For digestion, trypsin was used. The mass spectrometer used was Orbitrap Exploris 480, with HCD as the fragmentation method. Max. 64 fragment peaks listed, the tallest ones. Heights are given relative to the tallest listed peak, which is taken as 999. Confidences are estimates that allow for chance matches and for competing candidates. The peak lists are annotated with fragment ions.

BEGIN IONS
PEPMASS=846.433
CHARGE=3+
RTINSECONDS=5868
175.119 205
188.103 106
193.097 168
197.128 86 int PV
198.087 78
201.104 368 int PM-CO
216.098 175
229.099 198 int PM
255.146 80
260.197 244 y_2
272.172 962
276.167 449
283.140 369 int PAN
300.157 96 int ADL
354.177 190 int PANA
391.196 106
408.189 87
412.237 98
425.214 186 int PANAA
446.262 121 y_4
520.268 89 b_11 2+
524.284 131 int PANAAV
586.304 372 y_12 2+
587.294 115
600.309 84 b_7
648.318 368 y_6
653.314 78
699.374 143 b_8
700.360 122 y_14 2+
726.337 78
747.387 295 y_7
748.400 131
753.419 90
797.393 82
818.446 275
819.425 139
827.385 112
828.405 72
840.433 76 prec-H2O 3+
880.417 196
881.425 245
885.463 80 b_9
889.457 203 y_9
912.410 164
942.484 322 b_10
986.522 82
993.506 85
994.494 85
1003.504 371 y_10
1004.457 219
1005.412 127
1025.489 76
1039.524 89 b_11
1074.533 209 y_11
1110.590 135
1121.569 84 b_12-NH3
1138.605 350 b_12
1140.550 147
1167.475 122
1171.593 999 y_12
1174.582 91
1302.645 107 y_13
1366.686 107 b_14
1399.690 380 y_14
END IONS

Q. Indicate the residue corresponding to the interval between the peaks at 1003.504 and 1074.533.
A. That is a gap of 71.029, so it matches alanine (A) (residue mass 71.037).

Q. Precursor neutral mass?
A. Multiplying (m/z − 1.00728) by 3 gives a neutral mass of 2536.277 Da.

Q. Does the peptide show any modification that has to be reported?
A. Nope.

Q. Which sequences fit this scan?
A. VKNGGSGVWGPVPMPANAAVSDADLK [very high]

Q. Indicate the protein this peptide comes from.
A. Cytochrome c551/c552 h16_A3570 (Rmet_3424, Q1LHT0), residues 70 to 95.

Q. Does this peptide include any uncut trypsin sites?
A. missed=1; after K2.